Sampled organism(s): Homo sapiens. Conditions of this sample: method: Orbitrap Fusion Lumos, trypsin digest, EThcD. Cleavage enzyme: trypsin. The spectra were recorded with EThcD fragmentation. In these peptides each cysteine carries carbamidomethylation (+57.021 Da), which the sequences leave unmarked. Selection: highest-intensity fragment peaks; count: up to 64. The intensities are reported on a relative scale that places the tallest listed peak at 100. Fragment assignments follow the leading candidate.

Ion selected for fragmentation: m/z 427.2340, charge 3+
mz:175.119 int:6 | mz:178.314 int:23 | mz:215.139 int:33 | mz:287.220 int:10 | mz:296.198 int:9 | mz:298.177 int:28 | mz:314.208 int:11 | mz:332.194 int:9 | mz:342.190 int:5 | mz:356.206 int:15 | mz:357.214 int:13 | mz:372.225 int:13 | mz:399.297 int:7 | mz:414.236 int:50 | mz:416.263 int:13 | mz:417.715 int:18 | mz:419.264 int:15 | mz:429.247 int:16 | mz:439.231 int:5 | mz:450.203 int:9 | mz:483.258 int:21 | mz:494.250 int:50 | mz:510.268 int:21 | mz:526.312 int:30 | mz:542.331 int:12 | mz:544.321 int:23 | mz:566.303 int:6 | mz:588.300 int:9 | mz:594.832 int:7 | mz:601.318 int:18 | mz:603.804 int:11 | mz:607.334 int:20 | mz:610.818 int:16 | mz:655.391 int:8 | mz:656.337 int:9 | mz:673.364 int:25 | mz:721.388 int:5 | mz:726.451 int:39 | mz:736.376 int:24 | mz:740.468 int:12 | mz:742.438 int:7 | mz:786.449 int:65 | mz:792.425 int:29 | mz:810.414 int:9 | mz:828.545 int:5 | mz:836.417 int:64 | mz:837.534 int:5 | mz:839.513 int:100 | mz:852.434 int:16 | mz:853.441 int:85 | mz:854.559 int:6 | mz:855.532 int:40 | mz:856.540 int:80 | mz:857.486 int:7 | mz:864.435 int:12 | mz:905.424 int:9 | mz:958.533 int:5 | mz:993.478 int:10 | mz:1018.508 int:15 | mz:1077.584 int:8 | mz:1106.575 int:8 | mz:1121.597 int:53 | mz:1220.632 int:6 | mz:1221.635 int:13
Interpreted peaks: y1 +R 175.12, y3 +TY 439.23, y4 +A 510.27, z4 494.25, z5 +I 607.33, z6 +E 736.38, b3 +LSL 314.21, b3-H2O 296.20, c5-H 544.32, c6-H 673.36, c7-H 786.45, c8-H 857.49, c9-H 958.53, c10-H 1121.60
Match: LSLDVEIATYR [fairly high]
Elemental formula: C57H94N14O19; Explained intensity: 24%; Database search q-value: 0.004; Precursor neutral mass: 1278.680 Da